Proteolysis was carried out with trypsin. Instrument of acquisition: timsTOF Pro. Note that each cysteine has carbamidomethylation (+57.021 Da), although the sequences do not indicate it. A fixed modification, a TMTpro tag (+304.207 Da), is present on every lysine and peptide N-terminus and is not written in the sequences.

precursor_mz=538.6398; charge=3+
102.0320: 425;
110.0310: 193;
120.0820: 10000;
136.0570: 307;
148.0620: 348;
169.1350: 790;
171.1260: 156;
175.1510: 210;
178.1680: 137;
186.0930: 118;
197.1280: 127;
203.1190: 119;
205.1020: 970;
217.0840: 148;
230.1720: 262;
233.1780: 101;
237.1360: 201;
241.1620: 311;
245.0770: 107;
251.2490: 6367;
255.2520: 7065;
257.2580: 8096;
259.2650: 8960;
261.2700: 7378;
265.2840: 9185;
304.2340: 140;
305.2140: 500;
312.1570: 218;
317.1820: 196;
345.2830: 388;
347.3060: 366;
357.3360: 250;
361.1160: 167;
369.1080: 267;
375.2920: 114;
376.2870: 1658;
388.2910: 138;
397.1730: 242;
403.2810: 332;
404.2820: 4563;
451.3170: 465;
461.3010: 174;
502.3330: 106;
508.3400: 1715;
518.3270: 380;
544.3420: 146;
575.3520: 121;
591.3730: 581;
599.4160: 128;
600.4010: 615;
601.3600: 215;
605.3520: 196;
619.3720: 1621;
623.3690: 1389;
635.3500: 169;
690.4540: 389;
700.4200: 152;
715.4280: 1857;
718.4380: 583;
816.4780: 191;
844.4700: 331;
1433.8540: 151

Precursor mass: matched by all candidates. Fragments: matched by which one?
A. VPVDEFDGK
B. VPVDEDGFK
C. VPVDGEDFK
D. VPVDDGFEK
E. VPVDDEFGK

Chosen: A (VPVDEFDGK). Ion types: b and y; matched: 7 for A, 5 for B, 4 for C, 4 for D and 5 for E.

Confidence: 99%
Explained peaks:
Imm-F 120.0820
whole tag 305.2140
a1 376.2870
b1 404.2820
y1 451.3170
y2 508.3400
b3 600.4010
y3-H2O 605.3520
y3 623.3690
b4 715.4280
a5 816.4780
b5 844.4700